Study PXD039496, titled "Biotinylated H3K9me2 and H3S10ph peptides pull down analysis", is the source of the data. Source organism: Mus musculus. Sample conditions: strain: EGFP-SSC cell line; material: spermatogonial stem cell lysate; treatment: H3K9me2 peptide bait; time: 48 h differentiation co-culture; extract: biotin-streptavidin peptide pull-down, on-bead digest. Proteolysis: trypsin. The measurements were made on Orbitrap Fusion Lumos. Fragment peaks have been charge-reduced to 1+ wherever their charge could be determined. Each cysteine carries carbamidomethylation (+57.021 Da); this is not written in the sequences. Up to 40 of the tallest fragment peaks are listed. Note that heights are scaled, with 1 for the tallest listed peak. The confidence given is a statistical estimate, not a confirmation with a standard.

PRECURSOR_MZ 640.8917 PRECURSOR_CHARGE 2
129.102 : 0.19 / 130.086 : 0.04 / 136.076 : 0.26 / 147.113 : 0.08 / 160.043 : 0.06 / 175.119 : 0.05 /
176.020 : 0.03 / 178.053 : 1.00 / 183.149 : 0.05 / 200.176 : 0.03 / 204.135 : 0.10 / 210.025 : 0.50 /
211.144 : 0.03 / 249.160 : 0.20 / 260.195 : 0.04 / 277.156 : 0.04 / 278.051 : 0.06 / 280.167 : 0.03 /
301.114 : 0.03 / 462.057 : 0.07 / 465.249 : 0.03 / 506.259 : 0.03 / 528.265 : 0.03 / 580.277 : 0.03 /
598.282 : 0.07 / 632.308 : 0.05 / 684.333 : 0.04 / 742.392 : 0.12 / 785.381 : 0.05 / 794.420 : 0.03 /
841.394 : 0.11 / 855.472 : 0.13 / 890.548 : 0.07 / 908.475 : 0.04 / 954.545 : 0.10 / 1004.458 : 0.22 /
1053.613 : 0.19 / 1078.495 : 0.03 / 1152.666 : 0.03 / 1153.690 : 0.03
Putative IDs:
* KVVVLHVDMLK - 0.99
PTMs: none; Monoisotopic mass: 1279.7686 Da; Explained intensity: 26%; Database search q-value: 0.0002; Taxon: Mus musculus
Labelled peaks:
129.102 y(1)-H2O
1053.613 y(9)
855.472 y(7)
742.392 y(6)
954.545 y(8)
147.113 y(1)
890.548 b(8)
130.086 y(1)-NH3
260.195 y(2)
1152.666 y(10)
506.259 y(4)
200.176 a(2)
465.249 internal-LHVD
211.144 b(2)-NH3